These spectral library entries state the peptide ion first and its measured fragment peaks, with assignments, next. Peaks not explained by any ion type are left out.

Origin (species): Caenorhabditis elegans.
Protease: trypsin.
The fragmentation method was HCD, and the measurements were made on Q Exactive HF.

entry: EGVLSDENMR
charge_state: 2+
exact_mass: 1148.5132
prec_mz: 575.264
msms:
  86.0965: 76  # imm. L/I
  169.0611: 16  # b2-H2O
  175.1201: 5  # y1
  187.0714: 55  # b2
  258.1450: 13  # a3
  268.1273: 6  # b3-H2O
  286.1429: 22  # b3
  420.2036: 5  # y3
  549.2439: 21  # y4
  664.2711: 29  # y5
  751.3041: 100  # y6
  864.3887: 52  # y7
  963.4460: 4  # y8
Match probability: 0.99

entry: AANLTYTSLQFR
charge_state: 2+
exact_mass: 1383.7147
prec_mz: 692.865
msms:
  120.0805: 22  # imm. F
  136.0757: 47  # imm. Y
  143.0812: 18  # b2
  175.1189: 47  # y1
  186.0885: 14  # internal AN
  257.1245: 92  # b3
  751.4067: 69  # y6
  914.4714: 73  # y7
  1015.5179: 100  # y8
Match probability: 0.99